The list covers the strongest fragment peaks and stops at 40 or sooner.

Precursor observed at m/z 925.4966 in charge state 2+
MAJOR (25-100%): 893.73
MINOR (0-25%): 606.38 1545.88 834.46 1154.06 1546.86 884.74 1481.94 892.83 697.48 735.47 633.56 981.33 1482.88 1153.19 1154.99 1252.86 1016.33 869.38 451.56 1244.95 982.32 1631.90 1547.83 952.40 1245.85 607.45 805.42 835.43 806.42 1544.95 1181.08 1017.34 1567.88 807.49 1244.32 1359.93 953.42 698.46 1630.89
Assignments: 451.56 (y_1), 697.48 (y_3), 869.38 (y_5), 606.38 (b_3), 735.47 (b_4), 834.46 (b_5), 1252.86 (b_9), 607.45 (b_3 iso1), 698.46 (y_3 iso1), 835.43 (b_5 iso1)
Rank 1: (+304.21)-SVDEVFGDVM(+15.99)K(+304.21)
Confidence: confident, 99%
Mods: an iTRAQ 8-plex tag on the N-terminus, oxidation on M10 and an iTRAQ 8-plex tag on K11
Molecular formula: C67[13C]14H132N18[15N]2O26S
Monoisotopic mass: 1848.9753 Da
Error: +1.8 ppm
Intensity explained: 19%
Cleavages seen: 7 of 10
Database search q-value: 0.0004
From protein: UMP-CMP kinase (Cmpk1, Q4KM73)
Location: 180-190
Residues whose order the peaks leave open: S1-D3, G7-D8

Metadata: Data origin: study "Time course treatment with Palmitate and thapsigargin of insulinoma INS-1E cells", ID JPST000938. The biological source of the sample is Rattus rattus. Conditions of this sample: material: INS-1E insulinoma cells; strain: INS-1E. The peptides result from digestion with trypsin. Spectra were acquired by CID fragmentation; the instrument was LTQ Orbitrap Velos. The fragment scans are low resolution (about ±0.5 m/z).